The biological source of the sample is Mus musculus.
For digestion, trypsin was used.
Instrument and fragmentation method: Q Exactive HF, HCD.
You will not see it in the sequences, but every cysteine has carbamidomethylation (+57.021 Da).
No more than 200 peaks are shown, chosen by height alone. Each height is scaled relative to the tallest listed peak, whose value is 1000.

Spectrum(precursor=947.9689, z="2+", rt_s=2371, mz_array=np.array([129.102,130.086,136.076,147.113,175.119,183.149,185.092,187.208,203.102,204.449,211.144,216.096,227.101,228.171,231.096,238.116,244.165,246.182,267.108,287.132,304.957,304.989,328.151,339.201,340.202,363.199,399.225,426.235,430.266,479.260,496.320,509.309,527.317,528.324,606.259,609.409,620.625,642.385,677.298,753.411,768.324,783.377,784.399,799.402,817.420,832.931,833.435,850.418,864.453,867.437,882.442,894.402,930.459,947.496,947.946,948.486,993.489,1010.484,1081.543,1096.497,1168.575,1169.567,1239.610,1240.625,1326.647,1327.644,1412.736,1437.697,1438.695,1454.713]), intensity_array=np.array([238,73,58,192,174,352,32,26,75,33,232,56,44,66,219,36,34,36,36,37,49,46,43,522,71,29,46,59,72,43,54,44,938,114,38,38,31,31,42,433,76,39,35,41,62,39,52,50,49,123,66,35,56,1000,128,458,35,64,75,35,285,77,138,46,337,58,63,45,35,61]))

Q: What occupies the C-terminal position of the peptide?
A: It is lysine (K).

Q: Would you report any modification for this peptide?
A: No reportable modification.

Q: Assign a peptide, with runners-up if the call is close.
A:
1. TEPLQSASAQEPEPPSVK	0.99

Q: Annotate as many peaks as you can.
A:
y5: 527.317
int(PLQ): 339.201
y7: 753.411
int(PL-28): 183.149
y13: 1326.647
y11: 1168.575
y1-18: 129.102
int(PL): 211.144
b2: 231.096
y1: 147.113
y12: 1239.610
b9-18: 867.437
y5 M+1: 528.324
a2: 203.102
y10: 1081.543
y1-17: 130.086
y4: 430.266
int(PLQ) M+1: 340.202
y2-18: 228.171
y8: 882.442
y14: 1454.713
int(PLQS): 426.235
y13 M+1: 1327.644
int(QS): 216.096
y16^2 M+1: 833.435
y8-18: 864.453
y14-17: 1437.697
y5-18: 509.309
int(EP): 227.101
b3: 328.151
y16^2: 832.931
int(QSA): 287.132
y2: 246.182
y9-17: 993.489
y15^2: 784.399
y14-17 M+1: 1438.695
int(PS): 185.092

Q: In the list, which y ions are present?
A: y1, y2, y4, y5, y7, y8, y10, y11, y12, y13, y14, y15 and y16.